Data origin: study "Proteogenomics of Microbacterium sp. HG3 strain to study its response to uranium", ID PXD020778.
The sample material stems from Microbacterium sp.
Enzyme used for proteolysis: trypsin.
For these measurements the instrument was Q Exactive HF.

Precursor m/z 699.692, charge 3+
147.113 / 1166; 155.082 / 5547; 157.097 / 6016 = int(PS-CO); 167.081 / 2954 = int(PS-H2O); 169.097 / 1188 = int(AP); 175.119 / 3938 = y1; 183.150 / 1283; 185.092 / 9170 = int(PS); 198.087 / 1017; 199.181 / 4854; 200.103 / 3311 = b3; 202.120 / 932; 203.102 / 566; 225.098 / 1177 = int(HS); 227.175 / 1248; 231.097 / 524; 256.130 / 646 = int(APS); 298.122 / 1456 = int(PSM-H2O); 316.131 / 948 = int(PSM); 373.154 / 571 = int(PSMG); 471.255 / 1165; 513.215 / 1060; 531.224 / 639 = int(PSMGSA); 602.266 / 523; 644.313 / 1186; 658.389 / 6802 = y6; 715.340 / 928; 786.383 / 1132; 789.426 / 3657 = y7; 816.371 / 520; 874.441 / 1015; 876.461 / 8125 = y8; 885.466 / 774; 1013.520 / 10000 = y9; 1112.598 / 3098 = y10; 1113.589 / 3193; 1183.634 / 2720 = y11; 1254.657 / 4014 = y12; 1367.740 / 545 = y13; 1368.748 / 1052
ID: GAAPSMGSAIAAVHSMPTSVVR, probability 90%
Molecular formula: C88H149N27O28S2 | Explained intensity: 71% | Bond coverage: 10 of 21 | Precursor neutral mass: 2096.054 Da